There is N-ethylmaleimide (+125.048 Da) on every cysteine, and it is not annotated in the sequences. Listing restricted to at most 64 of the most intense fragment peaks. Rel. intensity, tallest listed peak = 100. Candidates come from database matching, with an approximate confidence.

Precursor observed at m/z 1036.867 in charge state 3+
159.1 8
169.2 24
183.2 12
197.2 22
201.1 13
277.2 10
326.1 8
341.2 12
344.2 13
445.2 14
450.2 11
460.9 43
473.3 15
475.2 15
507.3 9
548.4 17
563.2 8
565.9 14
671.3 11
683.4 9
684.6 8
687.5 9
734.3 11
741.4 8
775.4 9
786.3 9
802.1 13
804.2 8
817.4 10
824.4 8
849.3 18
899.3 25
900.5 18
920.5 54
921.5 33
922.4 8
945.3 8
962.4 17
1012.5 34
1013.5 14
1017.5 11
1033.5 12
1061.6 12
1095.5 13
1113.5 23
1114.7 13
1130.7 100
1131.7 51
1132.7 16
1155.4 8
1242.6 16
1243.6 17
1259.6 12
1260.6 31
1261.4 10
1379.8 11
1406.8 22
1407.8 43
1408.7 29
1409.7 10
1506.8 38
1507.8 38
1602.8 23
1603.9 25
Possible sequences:
  [Acetyl]-YAQDEHLITFFVPVFEPLPPQYFIR: 0.40
Annotation: 1130.7 y9, 920.5 y7, 1131.7 y9 M+1, 460.9 y7^2, 1407.8 b11, 1506.8 b12, 1507.8 b12 M+1, 1012.5 b8, 921.5 y7 M+1, 1260.6 b10, 1408.7 b11 M+1, 1603.9 b13, 899.3 b7, 1602.8 y13, 1113.5 b9, 1406.8 y11, 900.5 b7 M+1, 1243.6 b10-NH3, 1242.6 b10-H2O or y10-NH3, 565.9 y9^2, 1013.5 b8 M+1, 802.1 y13^2, 1095.5 b9-H2O or b18^2, 1114.7 b9 M+1, 1033.5 y8, 1259.6 y10, 450.2 b7^2, 277.2 b2, 786.3 b6

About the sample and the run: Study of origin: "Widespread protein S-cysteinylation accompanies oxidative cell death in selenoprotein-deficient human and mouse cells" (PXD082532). The study covers Homo sapiens and Mus musculus. Recorded for this sample: extract: in-gel tryptic digest. Digest: trypsin. Instrument used: Orbitrap Fusion Lumos. Fragmentation used: HCD. Fragments were measured at unit resolution, so match them within 0.5 m/z.